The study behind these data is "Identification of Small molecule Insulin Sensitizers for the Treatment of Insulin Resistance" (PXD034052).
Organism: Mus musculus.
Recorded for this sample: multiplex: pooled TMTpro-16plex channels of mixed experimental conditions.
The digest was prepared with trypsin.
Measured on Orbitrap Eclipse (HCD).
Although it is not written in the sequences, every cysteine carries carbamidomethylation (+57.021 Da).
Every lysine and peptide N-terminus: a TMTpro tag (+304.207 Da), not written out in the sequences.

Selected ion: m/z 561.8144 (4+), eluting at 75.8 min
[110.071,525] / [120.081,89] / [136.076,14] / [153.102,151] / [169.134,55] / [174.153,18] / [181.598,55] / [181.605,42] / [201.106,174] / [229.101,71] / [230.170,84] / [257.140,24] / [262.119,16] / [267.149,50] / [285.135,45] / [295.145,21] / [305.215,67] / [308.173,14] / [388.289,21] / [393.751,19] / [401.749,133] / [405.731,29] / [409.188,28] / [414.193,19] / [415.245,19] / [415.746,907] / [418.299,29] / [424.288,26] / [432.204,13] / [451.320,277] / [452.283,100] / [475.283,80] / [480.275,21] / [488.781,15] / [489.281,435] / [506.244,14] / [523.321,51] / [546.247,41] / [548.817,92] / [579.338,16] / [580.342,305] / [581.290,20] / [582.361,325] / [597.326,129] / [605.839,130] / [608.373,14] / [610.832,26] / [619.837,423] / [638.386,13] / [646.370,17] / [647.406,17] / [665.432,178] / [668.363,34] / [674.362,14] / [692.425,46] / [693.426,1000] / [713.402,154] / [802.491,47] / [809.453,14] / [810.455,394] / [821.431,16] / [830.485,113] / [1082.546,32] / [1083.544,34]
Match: FAGLHFFNPVPMMK
Confidence: secure, 99%
Alternative assignments: none
Theoretical neutral mass: 2243.2245 Da | Mass error: +1.8 ppm | Explained intensity: 82% | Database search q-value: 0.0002 | Neutral mass: 2243.228 Da | Order not shown by the fragments: F7-N8
Peak assignments:
[110.071,525] "Imm-H" / [120.081,89] "Imm-F" / [136.076,14] "unassigned" / [153.102,151] "unassigned" / [169.134,55] "unassigned" / [174.153,18] "unassigned" / [181.598,55] "unassigned" / [181.605,42] "unassigned" / [201.106,174] "internal PM-CO" / [229.101,71] "internal PM" / [230.170,84] "unassigned" / [257.140,24] "internal HF-CO" / [262.119,16] "internal FN" / [267.149,50] "internal FF-CO" / [285.135,45] "internal HF" / [295.145,21] "internal FF" / [305.215,67] "tag ion" / [308.173,14] "internal GLH" / [388.289,21] "unassigned" / [393.751,19] "unassigned" / [401.749,133] "unassigned" / [405.731,29] "y4(2+)" / [409.188,28] "internal FFN" / [414.193,19] "unassigned" / [415.245,19] "unassigned" / [415.746,907] "b5(2+)" / [418.299,29] "unassigned" / [424.288,26] "a1" / [432.204,13] "internal HFF" / [451.320,277] "y1" / [452.283,100] "b1" / [475.283,80] "unassigned" / [480.275,21] "b6-H2O(2+)" / [488.781,15] "unassigned" / [489.281,435] "b6(2+)" / [506.244,14] "internal FFNP" / [523.321,51] "b2" / [546.247,41] "internal HFFN" / [548.817,92] "unassigned" / [579.338,16] "unassigned" / [580.342,305] "b3" / [581.290,20] "unassigned" / [582.361,325] "y2" / [597.326,129] "unassigned" / [605.839,130] "unassigned" / [608.373,14] "unassigned" / [610.832,26] "b8-H2O(2+)" / [619.837,423] "b8(2+)" / [638.386,13] "unassigned" / [646.370,17] "unassigned" / [647.406,17] "unassigned" / [665.432,178] "a4" / [668.363,34] "b9(2+)" / [674.362,14] "unassigned" / [692.425,46] "unassigned" / [693.426,1000] "b4" / [713.402,154] "y3" / [802.491,47] "a5" / [809.453,14] "unassigned" / [810.455,394] "y4" / [821.431,16] "unassigned" / [830.485,113] "b5" / [1082.546,32] "unassigned" / [1083.544,34] "unassigned"